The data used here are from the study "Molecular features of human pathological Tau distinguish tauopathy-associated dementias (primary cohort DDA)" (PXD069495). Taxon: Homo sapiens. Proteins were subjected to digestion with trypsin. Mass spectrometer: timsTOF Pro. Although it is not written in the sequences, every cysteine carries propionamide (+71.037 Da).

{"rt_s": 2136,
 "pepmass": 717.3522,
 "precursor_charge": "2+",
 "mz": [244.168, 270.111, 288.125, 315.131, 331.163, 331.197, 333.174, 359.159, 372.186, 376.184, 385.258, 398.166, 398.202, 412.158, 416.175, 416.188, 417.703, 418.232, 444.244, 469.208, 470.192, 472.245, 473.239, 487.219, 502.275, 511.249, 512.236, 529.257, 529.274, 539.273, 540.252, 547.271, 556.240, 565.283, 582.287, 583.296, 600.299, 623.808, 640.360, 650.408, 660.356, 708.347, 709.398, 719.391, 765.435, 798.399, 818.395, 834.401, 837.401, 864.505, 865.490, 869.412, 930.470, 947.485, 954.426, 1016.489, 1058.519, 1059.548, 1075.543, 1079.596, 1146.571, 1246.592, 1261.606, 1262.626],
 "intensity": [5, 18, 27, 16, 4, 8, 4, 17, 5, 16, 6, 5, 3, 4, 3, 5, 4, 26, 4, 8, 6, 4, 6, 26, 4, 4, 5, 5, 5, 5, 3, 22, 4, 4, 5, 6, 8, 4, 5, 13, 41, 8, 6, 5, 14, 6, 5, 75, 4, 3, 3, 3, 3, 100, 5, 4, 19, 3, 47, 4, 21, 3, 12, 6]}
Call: ATDAQLCLESSPK
Chance of being right: 0.99
Formula: C59H100N16O23S
Theoretical neutral mass: 1432.6868 Da
Precursor mass error: +2.1 ppm
Intensity explained: 71%
Neutral mass: 1432.690 Da
Residues the ladder does not order: A1-T2, P12-K13
Fragment matches: y8 = 947.485; y7 = 834.401; y9 = 1075.543; y6 = 660.356; y4 = 418.232; b5 = 487.219; y5 = 547.271; y10 = 1146.571; y9-NH3 = 1058.519; b3-H2O = 270.111; b4 = 359.159; internal DAQ = 315.131; y11 = 1261.606; y3 = 331.197; b6 = 600.299; p-H2O++ = 708.347; b5-H2O = 469.208; b5-NH3 = 470.192; b6-H2O = 582.287; y9-H2O++ = 529.274; y5-H2O = 529.257; y2 = 244.168; a4 = 331.163; y7++ = 417.703; y10-NH3++ = 565.283; internal TDAQ = 416.175; y8-NH3 = 930.470; b8-H2O = 869.412